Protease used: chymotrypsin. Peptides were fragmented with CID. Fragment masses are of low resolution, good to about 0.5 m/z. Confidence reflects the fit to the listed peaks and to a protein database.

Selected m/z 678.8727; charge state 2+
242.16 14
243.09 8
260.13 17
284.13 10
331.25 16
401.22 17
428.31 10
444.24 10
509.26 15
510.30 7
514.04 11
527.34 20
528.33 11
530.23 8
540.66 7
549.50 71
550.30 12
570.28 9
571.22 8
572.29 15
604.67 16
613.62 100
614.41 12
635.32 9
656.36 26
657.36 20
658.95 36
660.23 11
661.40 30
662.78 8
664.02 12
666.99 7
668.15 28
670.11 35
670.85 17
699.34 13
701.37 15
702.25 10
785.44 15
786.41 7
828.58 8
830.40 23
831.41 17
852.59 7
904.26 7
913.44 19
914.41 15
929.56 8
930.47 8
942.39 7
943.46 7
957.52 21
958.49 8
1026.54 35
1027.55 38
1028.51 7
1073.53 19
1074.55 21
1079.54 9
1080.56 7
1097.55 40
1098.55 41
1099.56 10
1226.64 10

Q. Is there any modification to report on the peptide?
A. No.

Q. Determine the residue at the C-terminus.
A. Leucine or isoleucine (L/I)

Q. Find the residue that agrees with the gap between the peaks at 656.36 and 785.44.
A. The peaks are 129.08 apart, matching glutamate (E) with residue mass 129.04.

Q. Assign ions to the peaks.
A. y2 = 260.13 | y3 = 331.25 | y4 = 444.24 | y5 = 572.29 | y6 = 701.37 | y7 = 830.40 | y8 = 929.56 | y10 = 1073.53 | b3 = 284.13 | b5 = 428.31 | b6 = 527.34 | b7 = 656.36 | b8 = 785.44 | b9 = 913.44 | b10 = 1026.54 | b11 = 1097.55 | y2-18 = 242.16 | b6-18 = 509.26 | b11-18 = 1079.54 | precursor-18^2 = 670.11 | b8 isotope = 786.41

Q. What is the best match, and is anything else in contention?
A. {"GLIGSVEEQLAQL": "99%"}